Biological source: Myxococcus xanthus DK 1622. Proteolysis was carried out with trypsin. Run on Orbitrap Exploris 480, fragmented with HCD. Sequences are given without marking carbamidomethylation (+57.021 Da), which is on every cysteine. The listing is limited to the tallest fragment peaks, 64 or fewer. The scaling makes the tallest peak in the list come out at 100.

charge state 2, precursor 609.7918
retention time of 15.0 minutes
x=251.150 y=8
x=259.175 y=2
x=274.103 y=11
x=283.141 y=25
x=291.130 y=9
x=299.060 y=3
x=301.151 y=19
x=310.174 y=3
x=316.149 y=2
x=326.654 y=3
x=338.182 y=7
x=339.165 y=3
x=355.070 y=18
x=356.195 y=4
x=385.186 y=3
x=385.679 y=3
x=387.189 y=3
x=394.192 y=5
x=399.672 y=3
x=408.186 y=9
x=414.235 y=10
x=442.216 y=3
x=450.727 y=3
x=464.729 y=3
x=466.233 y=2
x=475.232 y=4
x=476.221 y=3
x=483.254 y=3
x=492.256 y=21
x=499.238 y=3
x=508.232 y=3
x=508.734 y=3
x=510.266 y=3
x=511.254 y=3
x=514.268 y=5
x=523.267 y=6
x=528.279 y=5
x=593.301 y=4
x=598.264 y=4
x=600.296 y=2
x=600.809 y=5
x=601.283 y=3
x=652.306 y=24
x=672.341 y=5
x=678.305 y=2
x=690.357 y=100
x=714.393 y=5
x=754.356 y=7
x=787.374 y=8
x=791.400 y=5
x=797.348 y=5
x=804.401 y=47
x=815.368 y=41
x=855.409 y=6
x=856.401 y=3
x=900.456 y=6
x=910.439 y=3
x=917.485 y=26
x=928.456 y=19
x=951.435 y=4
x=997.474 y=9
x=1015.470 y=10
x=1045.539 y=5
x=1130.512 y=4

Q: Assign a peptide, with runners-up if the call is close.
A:
#1 LHSGQEYLSNA (prob. 99%)

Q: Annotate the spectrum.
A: y3 +SNA (291.130); b2 +LH (251.150); b3 +S (338.182); b5 +GQ (523.267); b6 +E (652.306); b6^2+ (326.654); b7 +Y (815.368); b7^2+ (408.186); b8 +L (928.456); b8^2+ (464.729); y3-NH3 (274.103); y4-NH3 (387.189); y6-H2O (678.305); b7-H2O (797.348); b7-NH3^2+ (399.672); b8-H2O (910.439); b9-H2O (997.474); b9-H2O^2+ (499.238); a7 (787.374); a8 (900.456); precursor-NH3^2+ (601.283)

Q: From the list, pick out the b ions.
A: b2, b3, b5, b6, b7 and b8.

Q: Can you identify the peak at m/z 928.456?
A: At m/z 928.456 the ion is b8, which denotes the first 8 residues (LHSGQEYL), charge 1+.

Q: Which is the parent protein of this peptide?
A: YtxH domain-containing protein (MXAN_2720, Q1D8T6), residues 68 to 78.